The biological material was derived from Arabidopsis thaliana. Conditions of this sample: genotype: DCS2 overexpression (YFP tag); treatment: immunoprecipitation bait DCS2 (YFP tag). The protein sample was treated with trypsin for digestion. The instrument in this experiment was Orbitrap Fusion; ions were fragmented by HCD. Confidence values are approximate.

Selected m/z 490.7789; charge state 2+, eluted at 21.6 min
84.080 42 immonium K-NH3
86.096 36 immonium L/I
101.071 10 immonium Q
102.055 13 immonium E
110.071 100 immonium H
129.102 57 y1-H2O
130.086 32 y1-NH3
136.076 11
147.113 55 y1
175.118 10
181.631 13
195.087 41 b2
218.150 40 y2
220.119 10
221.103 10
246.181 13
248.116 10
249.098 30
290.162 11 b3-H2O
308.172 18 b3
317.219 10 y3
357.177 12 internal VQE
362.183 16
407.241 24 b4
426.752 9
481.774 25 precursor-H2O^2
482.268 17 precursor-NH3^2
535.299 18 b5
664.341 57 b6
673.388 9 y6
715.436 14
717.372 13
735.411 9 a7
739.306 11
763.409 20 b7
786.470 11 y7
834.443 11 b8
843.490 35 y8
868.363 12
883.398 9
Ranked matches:
#1 HGLVQEVAK [99%]
PTMs: none
Formula: C43H73N13O13
Calculated mass: 979.5451 Da
Precursor mass error: -1.9 ppm
Intensity explained: 79%
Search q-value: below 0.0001
Residues the ladder does not order: none